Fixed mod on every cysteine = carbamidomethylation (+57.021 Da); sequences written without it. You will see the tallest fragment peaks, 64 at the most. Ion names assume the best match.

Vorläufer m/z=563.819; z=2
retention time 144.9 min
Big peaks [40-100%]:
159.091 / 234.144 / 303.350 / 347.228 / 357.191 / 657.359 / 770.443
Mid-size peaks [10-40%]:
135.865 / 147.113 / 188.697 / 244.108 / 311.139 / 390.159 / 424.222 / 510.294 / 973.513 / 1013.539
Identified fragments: 147.113 = y1 +K, 234.144 = y2 +S, 347.228 = y3 +L, 510.294 = y4 +Y, 657.359 = y5 +F, 770.443 = y6 +L, 1013.539 = y8 +GW, 357.191 = b3 +LGW, 244.108 = int(GW), 311.139 = int(FY), 424.222 = int(LFY), 159.091 = immonium W
Candidate: LGWLFYLSK
Estimated confidence: firm
Also possible: none in contention
Modifications: none
Formula: C58H83N11O12
Calculated monoisotopic mass: 1125.6223 Da
Residues whose order the peaks leave open: G2-W3

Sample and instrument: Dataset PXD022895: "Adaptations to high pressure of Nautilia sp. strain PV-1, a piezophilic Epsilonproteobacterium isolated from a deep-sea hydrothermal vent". The analysed material came from Nautilia sp. PV-1. Sample details: strain: PV-1; material: cells; genome: NZ_CP026530. Protein cleavage by trypsin. MS used: Q Exactive HF.